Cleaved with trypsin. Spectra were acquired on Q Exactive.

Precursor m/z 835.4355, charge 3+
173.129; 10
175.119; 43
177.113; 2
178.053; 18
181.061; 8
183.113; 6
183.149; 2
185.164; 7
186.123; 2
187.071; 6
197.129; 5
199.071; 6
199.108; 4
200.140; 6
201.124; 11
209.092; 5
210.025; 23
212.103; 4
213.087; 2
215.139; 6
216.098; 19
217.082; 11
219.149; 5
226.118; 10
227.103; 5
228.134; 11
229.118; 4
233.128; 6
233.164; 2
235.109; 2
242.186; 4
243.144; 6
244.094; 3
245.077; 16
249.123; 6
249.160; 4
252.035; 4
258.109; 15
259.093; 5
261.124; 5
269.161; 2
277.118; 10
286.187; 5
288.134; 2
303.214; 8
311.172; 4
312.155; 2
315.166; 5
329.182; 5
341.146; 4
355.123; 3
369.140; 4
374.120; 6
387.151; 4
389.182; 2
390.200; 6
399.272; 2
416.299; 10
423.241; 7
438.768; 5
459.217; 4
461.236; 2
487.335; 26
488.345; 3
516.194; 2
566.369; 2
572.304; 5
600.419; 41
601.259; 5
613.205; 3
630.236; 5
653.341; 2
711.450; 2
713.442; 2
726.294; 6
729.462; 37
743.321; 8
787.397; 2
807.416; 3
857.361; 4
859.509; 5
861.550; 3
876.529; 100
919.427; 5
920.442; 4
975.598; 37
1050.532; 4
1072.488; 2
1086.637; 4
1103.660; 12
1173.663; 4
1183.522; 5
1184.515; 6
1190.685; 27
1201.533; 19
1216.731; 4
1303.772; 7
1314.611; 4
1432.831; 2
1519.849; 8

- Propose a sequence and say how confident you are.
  {"AADEENLNKSEISQVFEIALKR": "confident"}

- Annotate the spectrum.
  173.129,internal-IS-CO
175.119,y1
183.113,internal-IS-H2O
187.071,internal-AD
199.071,internal-SE-H2O
200.140,y3-NH3 2+
201.124,internal-IS
216.098,internal-SQ
217.082,internal-SE
228.134,internal-NL
242.186,internal-LK
243.144,internal-NK
244.094,internal-EN
245.077,internal-DE
249.123,internal-FE-CO
258.109,b3
259.093,internal-EE
277.118,internal-FE
286.187,y2-NH3
303.214,y2
311.172,internal-ISQ-H2O
315.166,internal-SQV
329.182,internal-ISQ
369.140,b4-H2O
374.120,internal-DEE
387.151,b4
390.200,internal-FEI
399.272,y3-NH3
416.299,y3
438.768,y7 2+
459.217,internal-NKSE
461.236,internal-FEIA
487.335,y4
516.194,b5
600.419,y5
613.205,b6-NH3
630.236,b6
711.450,y6-H2O
726.294,b7-NH3
729.462,y6
743.321,b7
857.361,b8
859.509,y7-NH3
876.529,y7
975.598,y8
1072.488,b10
1086.637,y9-NH3
1103.660,y9
1173.663,y10-NH3
1183.522,b11-H2O
1184.515,b11-NH3
1190.685,y10
1201.533,b11
1303.772,y11
1314.611,b12
1519.849,y13

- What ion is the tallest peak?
  For m/z 876.529, the assignment is y7: the last 7 residues (FEIALKR), charge 1+.

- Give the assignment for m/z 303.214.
  The m/z 303.214 peak is y2, meaning the last 2 residues (KR), charge 1+.